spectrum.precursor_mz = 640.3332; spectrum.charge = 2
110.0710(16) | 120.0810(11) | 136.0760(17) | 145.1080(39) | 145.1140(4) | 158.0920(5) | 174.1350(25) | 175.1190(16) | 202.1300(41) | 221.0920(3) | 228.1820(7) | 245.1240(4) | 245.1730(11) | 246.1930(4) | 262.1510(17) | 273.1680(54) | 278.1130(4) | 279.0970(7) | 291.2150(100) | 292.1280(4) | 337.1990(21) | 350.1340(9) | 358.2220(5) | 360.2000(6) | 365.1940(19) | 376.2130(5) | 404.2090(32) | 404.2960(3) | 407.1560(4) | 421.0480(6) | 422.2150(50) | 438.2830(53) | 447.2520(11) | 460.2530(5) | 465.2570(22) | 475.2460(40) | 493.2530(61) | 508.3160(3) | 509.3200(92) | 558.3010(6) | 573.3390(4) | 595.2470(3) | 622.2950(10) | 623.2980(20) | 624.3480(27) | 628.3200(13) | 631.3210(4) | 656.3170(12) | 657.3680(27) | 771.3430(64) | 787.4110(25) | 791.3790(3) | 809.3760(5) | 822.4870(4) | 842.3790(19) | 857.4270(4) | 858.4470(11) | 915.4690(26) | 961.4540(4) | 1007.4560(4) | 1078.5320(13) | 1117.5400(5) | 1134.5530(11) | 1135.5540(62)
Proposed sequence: [iTRAQ4plex]-GYGAYDAFK[iTRAQ4plex], probability 99%
Precursor error: +2.4 ppm
Explained intensity: 71%
Protein: Eukaryotic translation initiation factor 2 subunit 1 (Eif2s1, Q6ZWX6)
Residues: 146-154
Observed mass: 1278.652 Da
Labelled peaks: {"120.0810": "imm F", "136.0760": "imm Y", "145.1080": "tag ion", "174.1350": "a1", "202.1300": "b1", "221.0920": "int(YG)", "279.0970": "int(YD)", "291.2150": "y1", "292.1280": "int(YGA)", "337.1990": "a2", "350.1340": "int(AYD)", "365.1940": "b2", "404.2090": "b3-H2O", "407.1560": "int(GAYD)", "422.2150": "b3", "438.2830": "y2", "465.2570": "a4", "475.2460": "b4-H2O", "493.2530": "b4", "509.3200": "y3", "624.3480": "y4", "628.3200": "a5", "631.3210": "prec-H2O²⁺", "656.3170": "b5", "771.3430": "b6", "787.4110": "y5", "842.3790": "b7", "858.4470": "y6", "915.4690": "y7", "1078.5320": "y8"}

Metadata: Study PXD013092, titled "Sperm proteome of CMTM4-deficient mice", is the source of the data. Source species: Mus musculus. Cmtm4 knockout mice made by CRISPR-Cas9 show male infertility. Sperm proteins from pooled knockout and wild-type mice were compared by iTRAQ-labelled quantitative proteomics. Experimental condition: material: sperm; itraq mix: Cmtm4 knockout and wild type. Enzyme used for proteolysis: trypsin. Instrument of acquisition: Q Exactive.